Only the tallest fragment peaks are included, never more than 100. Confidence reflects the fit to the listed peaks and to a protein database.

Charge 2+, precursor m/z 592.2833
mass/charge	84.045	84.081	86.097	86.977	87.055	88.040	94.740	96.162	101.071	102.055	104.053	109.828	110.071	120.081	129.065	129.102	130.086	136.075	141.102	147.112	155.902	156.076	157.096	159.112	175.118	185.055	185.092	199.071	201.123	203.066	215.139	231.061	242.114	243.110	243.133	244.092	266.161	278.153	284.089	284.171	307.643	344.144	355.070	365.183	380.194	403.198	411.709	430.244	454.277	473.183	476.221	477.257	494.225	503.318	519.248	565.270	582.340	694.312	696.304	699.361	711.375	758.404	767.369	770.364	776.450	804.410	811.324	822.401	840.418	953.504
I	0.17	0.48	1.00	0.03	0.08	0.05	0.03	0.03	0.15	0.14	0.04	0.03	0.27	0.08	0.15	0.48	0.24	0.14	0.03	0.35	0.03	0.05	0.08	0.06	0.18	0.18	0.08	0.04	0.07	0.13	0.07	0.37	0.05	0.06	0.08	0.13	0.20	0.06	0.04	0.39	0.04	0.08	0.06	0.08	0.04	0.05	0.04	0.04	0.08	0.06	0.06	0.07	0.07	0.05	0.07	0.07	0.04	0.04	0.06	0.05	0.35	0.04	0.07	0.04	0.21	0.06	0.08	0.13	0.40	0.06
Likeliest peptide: DDLEEQGIHK
Match confidence: high
Modifications: none; Molecular formula: C49H78N14O20; Monoisotopic mass: 1182.5517 Da; Precursor error: +0.3 ppm; Bonds covered: 7 of 9; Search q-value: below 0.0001; From protein: DOCK1 (MEDL_5182, A0A8S3Q4U3); Species: Mytilus edulis; Measured neutral mass: 1182.552 Da; Residues whose order the peaks leave open: G7-I8
Ions assigned: 86.097 imm L/I; 129.102 y1-H2O; 84.081 imm K-NH3; 840.418 y7; 284.171 y2; 231.061 b2; 147.112 y1; 711.375 y6; 110.071 imm H; 130.086 y1-NH3; 266.161 y2-H2O; 84.045 imm E-H2O; 101.071 imm Q; 102.055 imm E; 203.066 a2; 822.401 y7-H2O; 243.133 internal LE; 344.144 b3; 454.277 y4; 215.139 internal LE-CO; 477.257 y8++; 473.183 b4; 953.504 y8; 88.040 a1; 582.340 y5; 411.709 y7-H2O++

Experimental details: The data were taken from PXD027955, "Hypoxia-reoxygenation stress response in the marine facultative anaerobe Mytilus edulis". The sample was prepared from Mytilus edulis. Sample details: material: digestive gland mitochondria; extract: phosphoprotein enrichment; treatment: normoxic control. Protein cleavage by trypsin. The instrument in this experiment was Q Exactive.